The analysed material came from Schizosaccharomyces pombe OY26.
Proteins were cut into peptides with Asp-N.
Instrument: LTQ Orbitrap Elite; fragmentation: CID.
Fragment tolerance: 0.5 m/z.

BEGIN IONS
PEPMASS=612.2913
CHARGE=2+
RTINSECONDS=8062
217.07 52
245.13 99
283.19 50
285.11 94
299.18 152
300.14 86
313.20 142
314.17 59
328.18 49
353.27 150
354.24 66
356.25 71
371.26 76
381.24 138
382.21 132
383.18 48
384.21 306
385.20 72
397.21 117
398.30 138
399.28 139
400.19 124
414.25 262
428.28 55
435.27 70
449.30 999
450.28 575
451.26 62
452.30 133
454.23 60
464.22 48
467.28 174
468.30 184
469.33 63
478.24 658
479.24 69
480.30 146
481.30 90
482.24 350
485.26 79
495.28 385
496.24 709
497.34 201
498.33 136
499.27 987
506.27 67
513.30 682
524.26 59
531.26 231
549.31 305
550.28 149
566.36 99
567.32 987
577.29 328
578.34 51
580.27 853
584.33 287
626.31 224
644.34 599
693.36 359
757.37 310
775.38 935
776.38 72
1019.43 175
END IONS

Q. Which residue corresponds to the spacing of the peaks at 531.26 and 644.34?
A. The gap comes to 113.08. The residue that fits is leucine or isoleucine (L/I), residue mass 113.08.

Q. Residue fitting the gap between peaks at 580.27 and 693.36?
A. Here the gap is 113.09, a match for leucine or isoleucine (L/I) with its residue mass of 113.08.

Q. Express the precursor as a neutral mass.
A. 1222.568 Da, from (m/z − 1.00728) × 2.

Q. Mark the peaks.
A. y3 +PFW at 449.30, y4 +M at 580.27, y5 +L at 693.36, b2 +DT at 217.07, b6 at 531.26, b7 +L at 644.34, b8 +M at 775.38, b10 +PF at 1019.43, b7-H2O at 626.31, b8-H2O at 757.37, b8 isotope at 776.38

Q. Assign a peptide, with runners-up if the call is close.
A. DTGSGILMPFW
Posterior probability: 99%

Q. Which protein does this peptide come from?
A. Coronin-like protein crn1 (crn1, O13923), residues 266 to 276.

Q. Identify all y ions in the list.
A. y3, y4 and y5.

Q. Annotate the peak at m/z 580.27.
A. The annotation at m/z 580.27 is y4, which stands for the last 4 residues (MPFW), charge 1+.